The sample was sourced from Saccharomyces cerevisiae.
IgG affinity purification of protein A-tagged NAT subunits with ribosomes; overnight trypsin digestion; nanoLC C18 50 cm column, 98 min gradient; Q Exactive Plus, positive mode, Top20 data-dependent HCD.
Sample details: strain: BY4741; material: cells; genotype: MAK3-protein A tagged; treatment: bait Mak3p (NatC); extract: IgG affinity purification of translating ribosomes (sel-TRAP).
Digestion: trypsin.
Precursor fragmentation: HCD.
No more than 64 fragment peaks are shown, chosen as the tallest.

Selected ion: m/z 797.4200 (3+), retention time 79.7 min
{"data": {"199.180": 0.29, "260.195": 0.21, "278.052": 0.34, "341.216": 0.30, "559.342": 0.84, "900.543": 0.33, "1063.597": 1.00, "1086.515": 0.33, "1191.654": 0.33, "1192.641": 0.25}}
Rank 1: IINLGESDDEIQYDILGLEIK
Certainty: 0.80
Alternative assignments: IINLGESDNEIQYDILGLEIK at M+1 0.05
Observed mass: 2389.238 Da
Peak annotations for the leading candidate: a2 = 199.180 | y2 = 260.195 | b3 = 341.216 | y5 = 559.342 | y9 = 1063.597 | y10 = 1191.654